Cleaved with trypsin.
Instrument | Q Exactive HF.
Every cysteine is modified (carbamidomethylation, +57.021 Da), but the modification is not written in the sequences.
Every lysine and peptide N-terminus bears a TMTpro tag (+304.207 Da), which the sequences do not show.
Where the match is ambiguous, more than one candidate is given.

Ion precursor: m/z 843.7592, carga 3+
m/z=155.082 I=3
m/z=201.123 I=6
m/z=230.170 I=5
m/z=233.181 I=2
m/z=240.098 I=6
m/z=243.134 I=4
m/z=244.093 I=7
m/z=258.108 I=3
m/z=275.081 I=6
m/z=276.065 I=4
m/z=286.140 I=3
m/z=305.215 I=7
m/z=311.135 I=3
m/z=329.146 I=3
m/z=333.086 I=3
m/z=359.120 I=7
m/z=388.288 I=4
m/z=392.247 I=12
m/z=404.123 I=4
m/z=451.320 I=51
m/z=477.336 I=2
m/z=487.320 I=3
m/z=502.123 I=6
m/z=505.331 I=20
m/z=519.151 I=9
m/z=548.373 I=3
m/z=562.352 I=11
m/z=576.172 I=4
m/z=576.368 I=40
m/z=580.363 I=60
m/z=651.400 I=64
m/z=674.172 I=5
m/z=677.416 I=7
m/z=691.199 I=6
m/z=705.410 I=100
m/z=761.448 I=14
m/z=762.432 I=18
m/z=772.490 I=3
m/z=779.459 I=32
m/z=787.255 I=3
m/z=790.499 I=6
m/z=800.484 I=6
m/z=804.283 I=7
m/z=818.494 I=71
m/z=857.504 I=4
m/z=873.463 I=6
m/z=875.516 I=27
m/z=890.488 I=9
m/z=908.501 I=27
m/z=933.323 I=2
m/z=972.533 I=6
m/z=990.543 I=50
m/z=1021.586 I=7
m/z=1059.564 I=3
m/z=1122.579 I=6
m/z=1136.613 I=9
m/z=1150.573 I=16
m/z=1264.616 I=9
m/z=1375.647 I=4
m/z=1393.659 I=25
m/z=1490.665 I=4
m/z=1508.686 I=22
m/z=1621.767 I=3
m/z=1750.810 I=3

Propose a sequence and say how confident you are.
1. SLAELGDCNEDLEQAEK (almost certain, 99%)

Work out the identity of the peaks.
{"y1": 451.320, "y2": 580.363, "y3": 651.400, "y4": 779.459, "y5": 908.501, "y6": 1021.586, "y7": 1136.613, "b1": 392.247, "b2": 505.331, "b3": 576.368, "b4": 705.410, "b5": 818.494, "b6": 875.516, "b7": 990.543, "b8": 1150.573, "b9": 1264.616, "b10": 1393.659, "b11": 1508.686, "b12": 1621.767, "b13": 1750.810, "y2-H2O": 562.352, "y4-H2O": 761.448, "y4-NH3": 762.432, "y5-H2O": 890.488, "b2-H2O": 487.320, "b5-H2O": 800.484, "b6-H2O": 857.504, "b7-H2O": 972.533, "b10-H2O": 1375.647, "b11-H2O": 1490.665, "a2": 477.336, "a3": 548.373, "a4": 677.416, "a5": 790.499, "a8": 1122.579, "int(EQ-H2O)": 240.098, "int(EL)": 243.134, "int(NE)": 244.093, "int(EQ)": 258.108, "int(CN)": 275.081, "int(DC)": 276.065, "int(LGD)": 286.140, "int(EQA-H2O)": 311.135, "int(EQA)": 329.146, "int(GDC)": 333.086, "int(NED)": 359.120, "int(CNE)": 404.123, "int(DCNE)": 519.151, "cleaved tag": 305.215}

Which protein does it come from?
Spondin-1 (Spon1, P35446), residues 643 to 659 (other genes whose proteins hold it: 1).

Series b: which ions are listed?
b1, b2, b3, b4, b5, b6, b7, b8, b9, b10, b11, b12 and b13.

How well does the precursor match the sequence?
Error in ppm: -0.1 (calculated m/z 843.7593).

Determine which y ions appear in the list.
y1, y2, y3, y4, y5, y6 and y7.